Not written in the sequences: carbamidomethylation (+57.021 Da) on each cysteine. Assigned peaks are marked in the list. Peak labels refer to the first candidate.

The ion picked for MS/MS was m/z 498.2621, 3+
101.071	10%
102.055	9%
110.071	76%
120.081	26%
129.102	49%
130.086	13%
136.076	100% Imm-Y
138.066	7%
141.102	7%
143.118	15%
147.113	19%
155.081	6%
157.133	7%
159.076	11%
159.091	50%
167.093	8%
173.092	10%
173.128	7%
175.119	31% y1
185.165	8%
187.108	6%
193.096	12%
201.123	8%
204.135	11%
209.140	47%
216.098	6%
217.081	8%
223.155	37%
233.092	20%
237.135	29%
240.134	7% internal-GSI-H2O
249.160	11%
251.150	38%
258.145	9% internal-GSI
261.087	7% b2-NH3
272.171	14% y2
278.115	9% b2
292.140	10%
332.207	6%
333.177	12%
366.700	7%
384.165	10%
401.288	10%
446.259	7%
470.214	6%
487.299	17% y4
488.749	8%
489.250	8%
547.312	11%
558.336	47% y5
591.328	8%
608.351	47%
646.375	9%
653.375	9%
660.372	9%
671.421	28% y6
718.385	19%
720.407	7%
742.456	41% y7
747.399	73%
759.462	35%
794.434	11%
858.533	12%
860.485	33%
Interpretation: YNTDGSIAIASKPR, probability 99%
Modified residues: none
Formula: C64H105N19O22
Error: -2.5 ppm
Bond coverage: 7 of 13
Further peaks fit a co-eluting peptide: HVLVTLGEK (2+), giving 147.11 is y1, 237.14 is b2, 333.18 is y3, 446.26 is y4, 547.31 is y5, 646.38 is y6, 759.46 is y7, 858.53 is y8

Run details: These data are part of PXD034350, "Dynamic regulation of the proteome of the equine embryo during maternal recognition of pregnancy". Source species: Equus caballus. The study examines how the proteome and transcriptome of the equine embryo change during maternal recognition of pregnancy. Embryos were collected by uterine flushing from mares on days 10 to 13 after ovulation, and proteins were compared mainly between small (≤5 mm) and large (≥7 mm) embryos. Experimental condition: material: embryo (conceptus). The protease used was trypsin. Instrument: Q Exactive HF; fragmentation: HCD.